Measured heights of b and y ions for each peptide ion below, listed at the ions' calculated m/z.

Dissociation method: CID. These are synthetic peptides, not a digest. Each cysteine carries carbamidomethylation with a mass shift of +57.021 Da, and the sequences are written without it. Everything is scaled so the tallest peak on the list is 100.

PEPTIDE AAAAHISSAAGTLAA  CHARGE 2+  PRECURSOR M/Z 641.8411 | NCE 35
274.176 (2.0)[y3]  432.245 (4.0)[y5]  503.282 (3.0)[y6]  505.257 (9.0)[b12^2]  535.299 (2.0)[b6]
561.799 (52.0)[b13^2]  570.804 (2.0)[y13^2]  574.320 (3.0)[y7]  597.317 (100.0)[b14^2]  606.323 (5.0)[y14^2]
780.400 (4.0)[b9]  851.437 (9.0)[b10]  908.458 (3.0)[b11]  1009.506 (9.0)[b12]  1122.590 (5.0)[b13]

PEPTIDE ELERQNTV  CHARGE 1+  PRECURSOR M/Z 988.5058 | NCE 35
372.177 (2.0)[b3]  461.235 (2.0)[y4]  528.278 (34.0)[b4]  617.337 (93.0)[y5]  656.336 (10.0)[b5]
746.379 (8.0)[y6]  770.379 (19.0)[b6]  859.463 (100.0)[y7]  871.427 (72.0)[b7]

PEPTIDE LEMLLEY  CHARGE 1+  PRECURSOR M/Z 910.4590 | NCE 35
311.124 (3.0)[y2]  374.174 (11.0)[b3]  424.208 (5.0)[y3]  487.258 (25.0)[b4]  537.292 (4.0)[y4]
600.343 (41.0)[b5]  668.332 (8.0)[y5]  729.385 (100.0)[b6]

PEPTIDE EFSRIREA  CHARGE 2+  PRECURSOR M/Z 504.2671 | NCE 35
277.118 (1.0)[b2]  364.150 (2.0)[b3]  366.212 (8.0)[y6^2]  375.199 (12.0)[y3]  395.222 (27.0)[b6^2]
439.746 (91.0)[y7^2]  459.743 (100.0)[b7^2]  488.283 (25.0)[y4]  520.251 (7.0)[b4]  633.336 (4.0)[b5]
731.416 (3.0)[y6]  789.437 (3.0)[b6]

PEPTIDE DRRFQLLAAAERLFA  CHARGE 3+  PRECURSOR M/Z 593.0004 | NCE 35
352.185 (14.3)[b5^2]  408.727 (14.3)[b6^2]  428.236 (7.1)[b3]  465.269 (21.4)[b7^2]  500.788 (21.4)[b8^2]
536.307 (35.7)[b9^2]  537.819 (14.3)[y10^2]  571.825 (100.0)[b10^2]  575.305 (71.4)[b4]  706.388 (21.4)[y6]
714.397 (7.1)[b12^2]  753.433 (28.6)[y13^2]  770.939 (7.1)[b13^2]  777.425 (42.9)[y7]  844.473 (7.1)[b14^2]
848.462 (64.3)[y8]  961.547 (21.4)[y9]  1000.569 (7.1)[b8]  1074.631 (7.1)[y10]

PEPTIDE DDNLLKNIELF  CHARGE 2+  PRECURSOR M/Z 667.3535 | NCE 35
279.170 (19.0)[y2]  345.104 (4.0)[b3]  407.209 (1.0)[b7^2]  408.213 (4.0)[y3]  438.763 (2.0)[y7^2]
458.188 (7.0)[b4]  463.751 (2.0)[b8^2]  495.305 (1.0)[y8^2]  521.297 (3.0)[y4]  528.272 (37.0)[b9^2]
552.327 (2.0)[y9^2]  571.272 (37.0)[b5]  584.814 (100.0)[b10^2]  609.840 (6.0)[y10^2]  635.340 (8.0)[y5]
699.367 (5.0)[b6]  763.435 (19.0)[y6]  813.410 (6.0)[b7]  876.519 (14.0)[y7]  926.494 (18.0)[b8]
989.603 (6.0)[y8]  1055.537 (65.0)[b9]  1168.621 (18.0)[b10]